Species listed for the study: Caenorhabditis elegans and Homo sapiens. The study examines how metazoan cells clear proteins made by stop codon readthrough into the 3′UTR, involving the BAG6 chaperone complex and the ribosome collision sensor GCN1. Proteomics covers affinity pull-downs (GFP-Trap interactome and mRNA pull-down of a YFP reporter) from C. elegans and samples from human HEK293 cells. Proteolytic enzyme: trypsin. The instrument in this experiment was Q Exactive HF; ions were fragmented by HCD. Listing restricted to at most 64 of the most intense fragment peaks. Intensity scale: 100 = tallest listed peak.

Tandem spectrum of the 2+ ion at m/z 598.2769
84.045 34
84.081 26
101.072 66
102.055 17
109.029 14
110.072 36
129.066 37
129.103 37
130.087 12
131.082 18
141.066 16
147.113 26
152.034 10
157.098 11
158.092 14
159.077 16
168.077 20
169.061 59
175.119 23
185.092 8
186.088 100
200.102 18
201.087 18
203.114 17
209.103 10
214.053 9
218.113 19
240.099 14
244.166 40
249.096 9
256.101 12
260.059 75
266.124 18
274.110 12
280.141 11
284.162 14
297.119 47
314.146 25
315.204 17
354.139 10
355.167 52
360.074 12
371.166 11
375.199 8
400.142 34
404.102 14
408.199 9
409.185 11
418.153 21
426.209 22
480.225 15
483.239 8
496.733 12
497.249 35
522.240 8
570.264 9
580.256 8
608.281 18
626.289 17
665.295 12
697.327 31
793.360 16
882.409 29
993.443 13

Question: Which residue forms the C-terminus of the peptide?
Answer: Alanine, written A.

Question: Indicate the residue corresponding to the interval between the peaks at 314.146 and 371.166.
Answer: Spacing 57.020 -> glycine (G), residue mass 57.021.

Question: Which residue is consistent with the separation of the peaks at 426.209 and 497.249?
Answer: A residue mass of 71.037, that of alanine (A), matches the observed gap of 71.040.

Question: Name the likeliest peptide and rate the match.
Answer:
- GQQGQAEAAHQA, very high

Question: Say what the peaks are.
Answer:
218.113	y2
426.209	y4
497.249	y5
626.289	y6
697.327	y7
882.409	y9
186.088	b2
314.146	b3
371.166	b4
570.264	b6
200.102	y2-H2O
201.087	y2-NH3
408.199	y4-H2O
409.185	y4-NH3
480.225	y5-NH3
608.281	y6-H2O
993.443	y10-NH3
496.733	y10-H2O++
168.077	b2-H2O
169.061	b2-NH3
297.119	b3-NH3
354.139	b4-NH3
158.092	a2
209.103	int AH
266.124	int HQ
280.141	int AAH
84.045	imm. E-H2O
101.072	imm. Q
102.055	imm. E
110.072	imm. H

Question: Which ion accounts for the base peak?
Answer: mz=186.088; ion=b2; description=the first 2 residues (GQ), charge 1+

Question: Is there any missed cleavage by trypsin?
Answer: None present.